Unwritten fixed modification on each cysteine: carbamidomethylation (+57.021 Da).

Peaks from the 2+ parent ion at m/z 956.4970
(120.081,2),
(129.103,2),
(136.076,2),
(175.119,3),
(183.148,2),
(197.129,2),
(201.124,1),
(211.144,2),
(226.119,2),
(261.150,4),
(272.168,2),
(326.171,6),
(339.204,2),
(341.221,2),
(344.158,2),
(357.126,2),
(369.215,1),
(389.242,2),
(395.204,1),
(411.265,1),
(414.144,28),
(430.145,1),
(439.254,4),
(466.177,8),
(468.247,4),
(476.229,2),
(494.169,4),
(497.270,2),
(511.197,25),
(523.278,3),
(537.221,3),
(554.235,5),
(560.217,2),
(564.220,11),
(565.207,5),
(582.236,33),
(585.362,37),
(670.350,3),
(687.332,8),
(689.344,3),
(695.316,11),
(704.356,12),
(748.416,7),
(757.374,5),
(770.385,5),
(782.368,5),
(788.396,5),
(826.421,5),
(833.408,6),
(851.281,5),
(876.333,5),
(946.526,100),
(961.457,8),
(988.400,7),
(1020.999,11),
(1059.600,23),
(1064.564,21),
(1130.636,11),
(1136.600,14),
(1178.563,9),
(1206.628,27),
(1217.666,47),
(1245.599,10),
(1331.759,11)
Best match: CVN[Ammonia-loss]GPALSAIPTYPVEIK
Confidence: 70%
Fragment matches:
389.242 → y3
585.362 → y5
748.416 → y6
946.526 → y8
1059.600 → y9
1130.636 → y10
1217.666 → y11
357.126 → b3
414.144 → b4
511.197 → b5
582.236 → b6
695.316 → b7
129.103 → y1-H2O
494.169 → b5-NH3
564.220 → b6-H2O
565.207 → b6-NH3
183.148 → int(IP-CO)
197.129 → int(PV)
201.124 → int(LS)
211.144 → int(IP)
226.119 → int(GPA)
326.171 → int(PVE)
339.204 → int(GPAL)
369.215 → int(PALS)
439.254 → int(PVEI)
687.332 → int(PTYPVE)
136.076 → imm Y

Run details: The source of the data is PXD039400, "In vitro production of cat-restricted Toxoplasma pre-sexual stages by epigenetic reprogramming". Species in the dataset: Homo sapiens and Toxoplasma gondii RH. Conditions of this sample: strain: RH AP2XII-1 mAID / AP2XI-2 mAID; material: infected human foreskin fibroblast cells; genotype: AP2XII-1 and AP2XI-2 conditional double knockdown (auxin-inducible degron); treatment: indole-3-acetic acid (AP2 depletion); time: 48 h; medium: DMEM with 10% fetal bovine serum. Proteolysis: trypsin. Acquired on Q Exactive HF.